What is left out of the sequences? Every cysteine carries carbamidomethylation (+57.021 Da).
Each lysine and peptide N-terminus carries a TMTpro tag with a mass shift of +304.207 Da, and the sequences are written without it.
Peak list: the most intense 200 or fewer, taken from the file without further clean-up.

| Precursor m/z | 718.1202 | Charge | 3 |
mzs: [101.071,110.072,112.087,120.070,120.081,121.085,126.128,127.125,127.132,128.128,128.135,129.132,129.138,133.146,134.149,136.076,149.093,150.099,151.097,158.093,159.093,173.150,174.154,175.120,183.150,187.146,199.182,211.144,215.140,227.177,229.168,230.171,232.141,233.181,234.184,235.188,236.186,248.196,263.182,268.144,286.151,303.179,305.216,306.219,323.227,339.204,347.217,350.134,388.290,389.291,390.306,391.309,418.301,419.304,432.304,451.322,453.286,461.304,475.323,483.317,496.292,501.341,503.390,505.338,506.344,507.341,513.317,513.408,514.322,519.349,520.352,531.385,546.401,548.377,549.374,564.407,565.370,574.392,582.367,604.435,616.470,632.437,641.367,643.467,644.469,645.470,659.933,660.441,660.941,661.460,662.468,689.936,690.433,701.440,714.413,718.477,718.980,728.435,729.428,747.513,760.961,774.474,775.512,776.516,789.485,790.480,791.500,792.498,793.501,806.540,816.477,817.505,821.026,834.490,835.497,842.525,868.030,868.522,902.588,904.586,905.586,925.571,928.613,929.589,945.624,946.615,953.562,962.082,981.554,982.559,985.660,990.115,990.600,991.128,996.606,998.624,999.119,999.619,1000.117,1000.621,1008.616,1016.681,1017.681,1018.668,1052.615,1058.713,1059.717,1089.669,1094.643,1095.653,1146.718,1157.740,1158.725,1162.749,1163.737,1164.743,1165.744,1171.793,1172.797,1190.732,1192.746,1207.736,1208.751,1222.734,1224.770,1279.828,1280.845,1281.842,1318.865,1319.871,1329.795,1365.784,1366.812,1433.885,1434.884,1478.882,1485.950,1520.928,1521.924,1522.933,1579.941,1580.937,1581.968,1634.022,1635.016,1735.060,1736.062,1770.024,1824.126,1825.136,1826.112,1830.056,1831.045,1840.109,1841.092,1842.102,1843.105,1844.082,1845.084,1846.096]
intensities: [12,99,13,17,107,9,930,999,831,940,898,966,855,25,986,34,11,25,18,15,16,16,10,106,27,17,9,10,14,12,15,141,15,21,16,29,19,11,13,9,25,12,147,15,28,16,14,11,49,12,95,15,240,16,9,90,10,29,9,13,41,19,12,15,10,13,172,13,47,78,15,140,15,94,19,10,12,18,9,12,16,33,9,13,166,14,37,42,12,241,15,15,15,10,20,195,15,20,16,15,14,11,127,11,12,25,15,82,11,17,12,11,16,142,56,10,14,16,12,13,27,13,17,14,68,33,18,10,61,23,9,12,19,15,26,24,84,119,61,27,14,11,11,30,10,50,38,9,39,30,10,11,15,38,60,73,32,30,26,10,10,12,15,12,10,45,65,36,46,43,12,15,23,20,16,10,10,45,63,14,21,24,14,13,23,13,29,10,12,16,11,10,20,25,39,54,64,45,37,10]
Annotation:
175.120: y1 +R
303.179: y2 +Q
513.317: y4 +PI
945.624: y5 +K
1058.713: y6 +I
1171.793: y7 +L
1318.865: y8 +F
659.933: y8 2+
1433.885: y9 +D
1520.928: y10 +S
760.961: y10 2+
1634.022: y11 +L
817.505: y11 2+
1735.060: y12 +T
868.030: y12 2+
418.301: b1 +L
519.349: b2 +T
632.437: b3 +L
834.490: b5 +SD
981.554: b6 +F
1094.643: b7 +L
1207.736: b8 +I
158.093: y1-NH3
286.151: y2-NH3
496.292: y4-NH3
501.341: b2-H2O
816.477: b5-H2O
390.306: a1
604.435: a3
953.562: a6
339.204: internal PIQ
350.134: internal SDF
101.071: imm Q
112.087: imm R-NH3
120.081: imm F
305.216: tag ion
126.128: tag reporter
127.125: tag reporter
127.132: tag reporter
128.128: tag reporter
128.135: tag reporter
129.132: tag reporter
129.138: tag reporter
133.146: tag reporter
134.149: tag reporter
121.085: imm F M+1
306.219: tag ion M+1
391.309: a1 M+1
419.304: b1 M+1
514.322: y4 M+1
520.352: b2 M+1
835.497: b5 M+1
982.559: b6 M+1
1059.717: y6 M+1
1095.653: b7 M+1
1172.797: y7 M+1
1319.871: y8 M+1
1434.884: y9 M+1
1521.924: y10 M+1
1522.933: y10 M+2
1635.016: y11 M+1
Best candidate: LTLSDFLIKPIQR - secure
Molecular formula: C88[13C]14H172N20[15N]4O25
Explained intensity: 71%
Bond coverage: 11 of 12
From protein: Kalirin (Kalrn, A2CG49)
Observed mass: 2151.339 Da
Order not fixed by the main ion series: P10-I11

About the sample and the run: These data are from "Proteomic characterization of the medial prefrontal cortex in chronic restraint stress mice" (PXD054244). Sampled organism(s): Mus musculus. Medial prefrontal cortex lysed in SDS buffer with protease inhibitors, reduced with DTT, alkylated with iodoacetamide, acetone precipitated, digested, TMT labelled; LC-MS/MS on Orbitrap Fusion Lumos. Sample details: material: medial prefrontal cortex. The proteins had been digested by trypsin. Measurements were performed with Orbitrap Fusion Lumos as the instrument.